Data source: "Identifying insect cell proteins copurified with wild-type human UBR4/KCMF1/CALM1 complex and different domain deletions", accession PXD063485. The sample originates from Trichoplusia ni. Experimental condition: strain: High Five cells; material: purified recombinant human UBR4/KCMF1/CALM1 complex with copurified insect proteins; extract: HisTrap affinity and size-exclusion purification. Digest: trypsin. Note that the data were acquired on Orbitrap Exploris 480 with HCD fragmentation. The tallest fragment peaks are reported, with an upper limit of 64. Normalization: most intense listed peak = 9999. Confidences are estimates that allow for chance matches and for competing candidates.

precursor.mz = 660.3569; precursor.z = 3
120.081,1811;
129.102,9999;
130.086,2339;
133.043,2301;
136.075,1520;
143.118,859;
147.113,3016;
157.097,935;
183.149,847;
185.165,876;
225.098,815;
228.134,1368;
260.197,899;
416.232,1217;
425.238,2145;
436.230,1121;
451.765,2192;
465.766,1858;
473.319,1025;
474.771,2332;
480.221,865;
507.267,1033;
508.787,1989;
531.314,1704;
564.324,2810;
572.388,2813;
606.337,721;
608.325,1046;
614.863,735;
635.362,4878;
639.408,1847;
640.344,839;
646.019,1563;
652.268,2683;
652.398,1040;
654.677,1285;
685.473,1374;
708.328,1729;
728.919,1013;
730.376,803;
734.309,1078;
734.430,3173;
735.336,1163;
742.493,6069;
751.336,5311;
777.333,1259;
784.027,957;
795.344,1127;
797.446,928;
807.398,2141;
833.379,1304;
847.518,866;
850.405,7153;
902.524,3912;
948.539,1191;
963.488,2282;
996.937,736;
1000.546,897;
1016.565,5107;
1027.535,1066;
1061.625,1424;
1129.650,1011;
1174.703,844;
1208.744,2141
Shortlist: {"(+43.01)-LNDHEVVINC(+57.02)GIVRGLK": "85%"}
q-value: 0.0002 | Organism: Trichoplusia ni | Neutral mass: 1978.049 Da | Order not shown by the fragments: N2-D3, R14-G15
Explained peaks:
  129.102 a1
  850.405 b7
  742.493 y7
  751.336 b6
  1016.565 y9
  902.524 y8
  147.113 y1
  572.388 y5
  652.268 b5
  130.086 y1-NH3
  133.043 C(cam) immonium
  963.488 b8
  451.765 y8^2+
  508.787 y9^2+
  685.473 y6
  228.134 IN internal
  833.379 b7-NH3
  654.677 parent-NH3^3+
  734.309 b6-NH3
  608.325 y16^3+
  473.319 y4
  728.919 y13^2+
  1129.650 y10
  157.097 b1
  797.446 y14^2+
  260.197 y2
  614.863 y11^2+